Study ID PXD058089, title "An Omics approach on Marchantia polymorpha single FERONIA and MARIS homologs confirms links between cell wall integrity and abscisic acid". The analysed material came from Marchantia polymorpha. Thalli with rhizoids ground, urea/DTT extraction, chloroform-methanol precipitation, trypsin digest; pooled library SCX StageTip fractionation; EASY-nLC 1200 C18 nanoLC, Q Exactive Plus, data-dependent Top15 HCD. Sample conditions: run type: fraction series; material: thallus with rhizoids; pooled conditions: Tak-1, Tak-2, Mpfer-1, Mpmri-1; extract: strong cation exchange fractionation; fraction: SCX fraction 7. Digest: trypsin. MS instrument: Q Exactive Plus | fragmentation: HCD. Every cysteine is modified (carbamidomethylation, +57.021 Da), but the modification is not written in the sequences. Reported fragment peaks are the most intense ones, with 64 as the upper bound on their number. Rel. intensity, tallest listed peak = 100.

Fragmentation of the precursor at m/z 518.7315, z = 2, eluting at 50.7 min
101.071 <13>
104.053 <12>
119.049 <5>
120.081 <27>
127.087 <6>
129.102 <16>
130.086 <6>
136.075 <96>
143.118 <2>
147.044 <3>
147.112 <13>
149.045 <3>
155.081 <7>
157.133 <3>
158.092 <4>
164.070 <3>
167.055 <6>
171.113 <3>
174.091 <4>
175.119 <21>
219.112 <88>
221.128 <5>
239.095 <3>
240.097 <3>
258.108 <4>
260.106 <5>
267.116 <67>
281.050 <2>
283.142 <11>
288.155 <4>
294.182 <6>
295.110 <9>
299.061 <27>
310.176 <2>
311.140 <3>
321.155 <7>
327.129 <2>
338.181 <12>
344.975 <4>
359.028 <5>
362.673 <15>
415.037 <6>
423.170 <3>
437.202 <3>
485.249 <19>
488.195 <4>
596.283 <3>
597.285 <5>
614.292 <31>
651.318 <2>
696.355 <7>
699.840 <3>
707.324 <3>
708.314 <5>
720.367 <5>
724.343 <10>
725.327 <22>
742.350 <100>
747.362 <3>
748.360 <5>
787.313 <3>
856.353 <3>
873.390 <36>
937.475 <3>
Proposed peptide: YMQEFYR [99%]
Modifications: none; Theoretical neutral mass: 1035.4484 Da; Intensity explained: 65%; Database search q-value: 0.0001; From protein: Importin N-terminal domain-containing protein (AXG93_369s1380, A0A176VSM4); Location: 649-655
Fragment ions:
101.071 → imm(Q)
104.053 → imm(M)
120.081 → imm(F)
136.075 → imm(Y)
158.092 → y1-NH3
175.119 → y1
240.097 → int(QE-H2O)
258.108 → int(QE)
260.106 → int(MQ)
267.116 → a2
283.142 → int(FY-CO)
295.110 → b2
311.140 → int(FY)
321.155 → y2-NH3
338.181 → y2
362.673 → y5-H2O^2
423.170 → b3
437.202 → y6^2
485.249 → y3
596.283 → y4-H2O
614.292 → y4
724.343 → y5-H2O
725.327 → y5-NH3
742.350 → y5
873.390 → y6